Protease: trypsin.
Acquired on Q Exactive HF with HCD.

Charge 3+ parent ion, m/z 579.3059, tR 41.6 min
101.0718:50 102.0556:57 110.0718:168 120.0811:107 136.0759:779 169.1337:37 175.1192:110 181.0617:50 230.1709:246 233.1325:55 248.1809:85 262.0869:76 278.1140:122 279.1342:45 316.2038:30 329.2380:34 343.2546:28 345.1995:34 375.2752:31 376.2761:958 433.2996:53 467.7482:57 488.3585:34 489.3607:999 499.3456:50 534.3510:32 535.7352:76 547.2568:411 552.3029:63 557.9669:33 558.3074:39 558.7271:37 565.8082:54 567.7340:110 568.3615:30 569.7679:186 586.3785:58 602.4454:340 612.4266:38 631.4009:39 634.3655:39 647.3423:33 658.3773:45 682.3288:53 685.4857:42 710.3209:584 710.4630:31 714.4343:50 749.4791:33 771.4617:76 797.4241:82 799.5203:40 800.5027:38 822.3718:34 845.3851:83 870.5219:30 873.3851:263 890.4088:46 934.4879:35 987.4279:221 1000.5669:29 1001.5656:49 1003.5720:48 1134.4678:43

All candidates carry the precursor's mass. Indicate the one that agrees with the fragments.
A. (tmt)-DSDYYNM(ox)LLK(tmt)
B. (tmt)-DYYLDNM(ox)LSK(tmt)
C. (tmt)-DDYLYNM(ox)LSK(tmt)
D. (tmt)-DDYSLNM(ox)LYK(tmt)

Option: A; peptide: (tmt)-DSDYYNM(ox)LLK(tmt).

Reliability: 99%
What each peak is:
y2 489.3607
y1 376.2761
imm(Y) 136.0759
b4 710.3209
b3 547.2568
y3 602.4454
b5 873.3851
cleaved tag 230.1709
b6 987.4279
internal YN 278.1140
a5 845.3851
internal NM(ox) 262.0869
a4 682.3288
b7 1134.4678
y4-64 685.4857
y5-64 799.5203
b1 345.1995
y4 749.4791